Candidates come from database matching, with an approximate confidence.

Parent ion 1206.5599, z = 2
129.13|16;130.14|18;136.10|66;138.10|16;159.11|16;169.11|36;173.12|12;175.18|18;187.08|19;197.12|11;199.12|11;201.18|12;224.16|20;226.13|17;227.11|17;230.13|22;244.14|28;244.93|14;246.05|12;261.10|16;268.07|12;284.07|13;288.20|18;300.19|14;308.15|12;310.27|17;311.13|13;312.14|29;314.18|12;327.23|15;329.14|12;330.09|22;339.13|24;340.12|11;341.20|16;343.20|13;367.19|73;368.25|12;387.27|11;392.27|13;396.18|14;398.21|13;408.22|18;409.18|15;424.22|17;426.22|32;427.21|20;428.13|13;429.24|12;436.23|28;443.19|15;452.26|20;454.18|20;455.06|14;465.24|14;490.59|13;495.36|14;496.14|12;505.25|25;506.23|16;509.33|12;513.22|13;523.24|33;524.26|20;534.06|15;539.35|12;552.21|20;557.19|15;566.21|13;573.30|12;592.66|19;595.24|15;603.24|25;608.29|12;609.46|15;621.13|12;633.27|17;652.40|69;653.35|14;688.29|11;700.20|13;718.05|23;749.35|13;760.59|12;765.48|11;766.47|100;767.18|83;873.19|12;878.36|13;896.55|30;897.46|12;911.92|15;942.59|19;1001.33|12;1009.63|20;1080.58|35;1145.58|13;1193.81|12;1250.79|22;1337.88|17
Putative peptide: [Gln->pyro-Glu]-QESGS[Phospho]SLEPPSGLALEDGAHVLR - weak; else [Gln->pyro-Glu]-QES[Phospho]GSSLEPPSGLALEDGAHVLR - very weak; else [Gln->pyro-Glu]-QESGSS[Phospho]LEPPSGLALEDGAHVLR - very weak
Taxon: Mus musculus | Measured neutral mass: 2411.105 Da
Assigned peaks under the best match:
y1: 175.18
y2: 288.20
y3: 387.27
y5: 595.24
y6: 652.40
y7: 767.18
y8: 896.55
y9: 1009.63
y10: 1080.58
y11: 1193.81
y12: 1250.79
y13: 1337.88
y14^2: 718.05
y15^2: 766.47
b5: 552.21
b2-NH3: 224.16
b4-H2O: 367.19
b5-H3PO4: 454.18
b5-H2O: 534.06
b6-H2O: 621.13
a3: 300.19
y6 13C: 653.35
y8 13C: 897.46

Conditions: Source species: Mus musculus. Measured on Orbitrap Fusion Lumos. Fragment masses are of low resolution, good to about 0.5 m/z.